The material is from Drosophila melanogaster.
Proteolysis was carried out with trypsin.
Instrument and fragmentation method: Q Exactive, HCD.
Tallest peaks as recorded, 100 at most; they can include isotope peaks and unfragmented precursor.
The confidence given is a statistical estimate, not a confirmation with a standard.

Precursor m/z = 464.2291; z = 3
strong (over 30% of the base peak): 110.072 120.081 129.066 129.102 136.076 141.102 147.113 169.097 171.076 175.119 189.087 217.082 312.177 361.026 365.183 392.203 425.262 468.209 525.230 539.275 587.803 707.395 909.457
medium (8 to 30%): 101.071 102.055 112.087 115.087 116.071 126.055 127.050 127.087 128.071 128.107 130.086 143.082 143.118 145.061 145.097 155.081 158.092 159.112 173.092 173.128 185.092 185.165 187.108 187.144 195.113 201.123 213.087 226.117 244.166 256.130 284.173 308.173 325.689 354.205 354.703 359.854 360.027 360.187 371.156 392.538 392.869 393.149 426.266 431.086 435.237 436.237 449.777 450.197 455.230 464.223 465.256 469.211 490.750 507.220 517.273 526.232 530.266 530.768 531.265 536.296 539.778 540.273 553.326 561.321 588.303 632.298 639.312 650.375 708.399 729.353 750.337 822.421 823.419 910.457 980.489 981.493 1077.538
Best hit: TDPPASN(+0.98)GPQLHR [confident, 99%]
Formula: C58H91N19O21; Theoretical neutral mass: 1389.6637 Da; Precursor mass error: +1.3 ppm; Explained intensity: 51%; Observed mass: 1389.665 Da; Residues the ladder does not order: T1-D2
Peak annotations:
| m/z | ion |
|---|---|
| 175.119 | y1 |
| 312.177 | y2 |
| 425.262 | y3 |
| 553.326 | y4 |
| 650.375 | y5 |
| 325.689 | y5^2+ |
| 707.395 | y6 |
| 354.205 | y6^2+ |
| 822.421 | y7 |
| 909.457 | y8 |
| 455.230 | y8^2+ |
| 980.489 | y9 |
| 490.750 | y9^2+ |
| 1077.538 | y10 |
| 539.275 | y10^2+ |
| 359.854 | y10^3+ |
| 587.803 | y11^2+ |
| 392.203 | y11^3+ |
| 217.082 | b2 |
| 158.092 | y1-NH3 |
| 536.296 | y4-NH3 |
| 530.266 | y10-H2O^2+ |
| 189.087 | a2 |
| 256.130 | int. PAS |
| 371.156 | int. PASN(+0.98) |
| 468.209 | int. PPASN(+0.98) |
| 525.230 | int. PPASN(+0.98)G |
| 101.071 | Imm-Q |
| 110.072 | Imm-H |
| 112.087 | Imm-R-NH3 |
| 360.187 | y10^3+ isotope |
| 392.538 | y11^3+ isotope |
| 392.869 | y11^3+ 2nd isotope |
| 426.266 | y3 isotope |
| 469.211 | int. PPASN(+0.98) isotope |
| 526.232 | int. PPASN(+0.98)G isotope |
| 530.768 | y10-H2O^2+ isotope |
| 531.265 | y10-H2O^2+ 2nd isotope |
| 539.778 | y10^2+ isotope |
| 588.303 | y11^2+ isotope |
| 708.399 | y6 isotope |
| 823.419 | y7 isotope |
| 910.457 | y8 isotope |
| 981.493 | y9 isotope |